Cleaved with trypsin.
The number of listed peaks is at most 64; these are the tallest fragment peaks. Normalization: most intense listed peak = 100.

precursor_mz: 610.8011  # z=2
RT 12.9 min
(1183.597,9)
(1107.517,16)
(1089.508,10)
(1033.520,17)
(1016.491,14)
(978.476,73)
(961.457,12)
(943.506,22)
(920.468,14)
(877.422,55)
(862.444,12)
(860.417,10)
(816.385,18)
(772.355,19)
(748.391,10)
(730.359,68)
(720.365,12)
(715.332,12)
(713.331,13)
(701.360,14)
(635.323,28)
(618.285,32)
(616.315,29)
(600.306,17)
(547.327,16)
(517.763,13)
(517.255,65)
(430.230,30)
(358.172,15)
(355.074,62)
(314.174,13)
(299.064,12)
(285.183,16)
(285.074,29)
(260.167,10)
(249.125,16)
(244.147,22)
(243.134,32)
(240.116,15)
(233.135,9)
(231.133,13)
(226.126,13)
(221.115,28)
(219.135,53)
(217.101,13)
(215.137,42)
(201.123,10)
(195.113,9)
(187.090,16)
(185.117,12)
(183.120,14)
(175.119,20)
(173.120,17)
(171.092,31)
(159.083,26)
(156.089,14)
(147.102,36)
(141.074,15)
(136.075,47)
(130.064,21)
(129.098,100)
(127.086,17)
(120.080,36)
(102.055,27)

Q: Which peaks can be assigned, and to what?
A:
y1 175.119
y5 616.315
y6 730.359
y7 877.422
y8 978.476
y9 1107.517
b2 243.134
y6-17 713.331
y8-17 961.457
y9-18 1089.508
a2 215.137
immonium E 102.055
immonium F 120.080

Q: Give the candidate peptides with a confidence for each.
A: LETFNVNNNR
Confidence in the match: probable